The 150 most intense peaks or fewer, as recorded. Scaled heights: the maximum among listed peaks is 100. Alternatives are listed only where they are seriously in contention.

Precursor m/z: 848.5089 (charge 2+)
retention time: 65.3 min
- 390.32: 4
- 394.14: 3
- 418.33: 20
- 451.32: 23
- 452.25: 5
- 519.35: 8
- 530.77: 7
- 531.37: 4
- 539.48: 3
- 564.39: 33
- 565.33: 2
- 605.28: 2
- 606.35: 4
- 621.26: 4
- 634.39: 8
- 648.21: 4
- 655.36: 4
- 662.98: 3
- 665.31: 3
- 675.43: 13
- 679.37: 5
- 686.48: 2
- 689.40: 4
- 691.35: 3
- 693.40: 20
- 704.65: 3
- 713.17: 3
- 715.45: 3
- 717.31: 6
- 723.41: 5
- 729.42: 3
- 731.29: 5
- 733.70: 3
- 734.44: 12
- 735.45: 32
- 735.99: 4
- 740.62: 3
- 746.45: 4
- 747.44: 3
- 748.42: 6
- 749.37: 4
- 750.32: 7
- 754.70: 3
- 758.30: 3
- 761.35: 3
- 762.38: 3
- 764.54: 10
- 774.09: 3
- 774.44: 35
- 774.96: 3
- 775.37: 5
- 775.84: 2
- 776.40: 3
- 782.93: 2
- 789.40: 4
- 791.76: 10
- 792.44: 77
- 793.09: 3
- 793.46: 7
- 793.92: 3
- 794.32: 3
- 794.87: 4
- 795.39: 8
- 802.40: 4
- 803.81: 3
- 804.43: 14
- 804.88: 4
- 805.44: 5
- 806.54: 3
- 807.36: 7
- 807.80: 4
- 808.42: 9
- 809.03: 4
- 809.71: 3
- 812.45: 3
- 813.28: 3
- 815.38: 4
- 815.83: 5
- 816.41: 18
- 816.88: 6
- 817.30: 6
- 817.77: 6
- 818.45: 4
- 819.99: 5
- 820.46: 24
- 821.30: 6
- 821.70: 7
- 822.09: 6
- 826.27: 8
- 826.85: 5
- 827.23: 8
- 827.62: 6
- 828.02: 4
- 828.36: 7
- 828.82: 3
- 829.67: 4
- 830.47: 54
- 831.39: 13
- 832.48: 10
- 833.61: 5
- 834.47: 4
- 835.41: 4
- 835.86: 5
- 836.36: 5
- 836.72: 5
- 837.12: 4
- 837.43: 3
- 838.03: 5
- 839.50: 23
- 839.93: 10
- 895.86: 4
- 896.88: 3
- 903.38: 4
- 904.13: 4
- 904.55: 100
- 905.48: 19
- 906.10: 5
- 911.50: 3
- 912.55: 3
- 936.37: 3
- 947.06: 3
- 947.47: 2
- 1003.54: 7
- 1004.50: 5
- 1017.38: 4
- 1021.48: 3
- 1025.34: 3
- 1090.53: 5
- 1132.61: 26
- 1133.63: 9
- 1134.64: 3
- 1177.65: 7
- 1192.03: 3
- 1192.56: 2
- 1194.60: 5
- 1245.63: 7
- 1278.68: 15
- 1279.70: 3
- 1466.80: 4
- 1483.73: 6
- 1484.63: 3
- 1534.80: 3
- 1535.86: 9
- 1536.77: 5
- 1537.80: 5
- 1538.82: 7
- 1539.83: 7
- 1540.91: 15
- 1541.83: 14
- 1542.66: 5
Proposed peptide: (+304.21)-LTSSVPGADIK(+304.21)
P(correct): 0.99
Mods: a TMTpro tag on the N-terminus and a TMTpro tag on K11; Chemical formula: C63[13C]14H132N14[15N]4O23; Error: -1.8 ppm; Intensity explained: 40%; Protein match: IQ motif and SEC7 domain-containing protein 1 (IQSEC1, Q6DN90); Neutral mass: 1695.003 Da
Explained peaks: 904.55 -> y6 | 792.44 -> b5 | 774.44 -> b5-H2O | 564.39 -> y2 | 1132.61 -> b9 | 451.32 -> y1 | 839.50 -> precursor-H2O 2+ | 693.40 -> b4 | 418.33 -> b1 | 905.48 -> y6 iso1 | 1278.68 -> y10 | 675.43 -> b4-H2O | 1133.63 -> b9 iso1 | 519.35 -> b2 | 1177.65 -> y9 | 1245.63 -> b10 | 1003.54 -> y7 | 679.37 -> y3 | 452.25 -> y1 iso1 | 1004.50 -> y7 iso1 | 606.35 -> b3 | 390.32 -> a1 | 1279.70 -> y10 iso1 | 565.33 -> y2 iso1

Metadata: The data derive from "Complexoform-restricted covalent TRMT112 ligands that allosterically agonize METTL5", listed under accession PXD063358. Biological source: Homo sapiens. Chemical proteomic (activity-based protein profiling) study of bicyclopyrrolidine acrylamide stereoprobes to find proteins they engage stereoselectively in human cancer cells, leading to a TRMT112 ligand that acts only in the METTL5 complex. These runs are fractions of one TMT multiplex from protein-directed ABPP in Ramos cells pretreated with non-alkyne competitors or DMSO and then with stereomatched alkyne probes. The sample: strain: Ramos; material: cells; extract: streptavidin enrichment of probe-labelled proteins (protein-directed ABPP); method: TMT multiplex, MS3, Orbitrap; multiplexed conditions: DMSO or competitors FWG-1A, FWG-1B, FWG-2A, FWG-2B (50 µM, 3 h) followed by alkyne probes FWG-3A, FWG-3B, FWG-4A, FWG-4B (10 µM, 1 h); fraction: 08. Digest: trypsin. Acquired with CID fragmentation. Fragments were measured at unit resolution, so match them within 0.5 m/z.